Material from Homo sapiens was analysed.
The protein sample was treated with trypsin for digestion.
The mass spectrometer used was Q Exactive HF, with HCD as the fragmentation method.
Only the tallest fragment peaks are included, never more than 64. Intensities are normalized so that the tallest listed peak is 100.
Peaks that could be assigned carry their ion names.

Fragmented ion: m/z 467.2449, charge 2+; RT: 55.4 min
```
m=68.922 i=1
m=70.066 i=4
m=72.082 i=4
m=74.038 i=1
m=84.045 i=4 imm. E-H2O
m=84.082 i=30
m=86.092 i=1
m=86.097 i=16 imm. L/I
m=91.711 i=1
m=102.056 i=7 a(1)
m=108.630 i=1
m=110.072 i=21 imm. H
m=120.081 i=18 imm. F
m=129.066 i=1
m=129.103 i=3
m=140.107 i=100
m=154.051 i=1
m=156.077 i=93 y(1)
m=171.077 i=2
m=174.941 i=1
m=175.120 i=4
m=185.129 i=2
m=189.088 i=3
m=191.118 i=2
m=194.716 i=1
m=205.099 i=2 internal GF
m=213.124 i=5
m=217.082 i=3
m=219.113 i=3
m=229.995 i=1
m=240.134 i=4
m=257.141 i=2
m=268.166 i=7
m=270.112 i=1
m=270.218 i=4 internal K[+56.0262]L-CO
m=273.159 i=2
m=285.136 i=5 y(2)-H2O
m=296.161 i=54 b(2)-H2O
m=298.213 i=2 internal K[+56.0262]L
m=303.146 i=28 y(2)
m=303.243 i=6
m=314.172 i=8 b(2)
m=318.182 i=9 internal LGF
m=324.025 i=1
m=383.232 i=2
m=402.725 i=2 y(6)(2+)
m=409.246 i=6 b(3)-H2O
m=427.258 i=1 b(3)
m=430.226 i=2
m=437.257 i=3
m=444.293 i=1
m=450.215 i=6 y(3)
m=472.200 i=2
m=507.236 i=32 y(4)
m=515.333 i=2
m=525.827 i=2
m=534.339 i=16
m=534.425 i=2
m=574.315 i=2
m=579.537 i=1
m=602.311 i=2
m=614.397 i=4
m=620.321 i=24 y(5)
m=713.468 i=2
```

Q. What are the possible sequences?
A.
* EK[+56.0262]LGFFH: very likely

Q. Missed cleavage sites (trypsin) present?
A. Missed cleavages: none.

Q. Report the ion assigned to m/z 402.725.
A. Ion: y(6)(2+). m/z: 402.725. Corresponds to the last 6 residues (KLGFFH), charge 2+.

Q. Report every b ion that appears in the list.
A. b2 and b3.

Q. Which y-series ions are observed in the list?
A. y1, y2, y3, y4, y5 and y6.